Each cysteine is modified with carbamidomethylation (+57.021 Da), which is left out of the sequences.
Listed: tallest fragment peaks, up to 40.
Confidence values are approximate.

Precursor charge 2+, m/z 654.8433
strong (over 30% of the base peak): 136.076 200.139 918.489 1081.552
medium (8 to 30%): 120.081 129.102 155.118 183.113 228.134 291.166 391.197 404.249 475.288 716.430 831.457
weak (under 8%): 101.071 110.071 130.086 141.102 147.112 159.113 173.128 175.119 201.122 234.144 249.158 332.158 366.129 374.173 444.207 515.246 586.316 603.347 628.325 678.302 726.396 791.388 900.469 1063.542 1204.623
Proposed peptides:
- NLYSDLQALGSK: 0.99
PTMs: none
Mass error: -0.1 ppm
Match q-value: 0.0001
Source protein: All-trans-retinol 13,14-reductase (Retsat, Q64FW2)
Location: 590-601
Protein's organism: Mus musculus
Neutral mass: 1307.672 Da
Order not fixed by the main ion series: N1-L2
Assignments:
147.112 y1
234.144 y2
291.166 y3
404.249 y4
475.288 y5
603.347 y6
716.430 y7
831.457 y8
918.489 y9
1081.552 y10
228.134 b2
391.197 b3
129.102 y1-H2O
130.086 y1-NH3
586.316 y6-NH3
1063.542 y10-H2O
374.173 b3-NH3
200.139 a2
366.129 internal-YSD
444.207 internal-SDLQ
101.071 imm. Q
136.076 imm. Y

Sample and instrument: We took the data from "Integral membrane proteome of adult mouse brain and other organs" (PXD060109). Sample organism: Mus musculus. Recorded for this sample: genotype: wild type; material: intestine; extract: integral membrane fraction (carbonate-extracted); time: adult. Enzyme used for proteolysis: trypsin.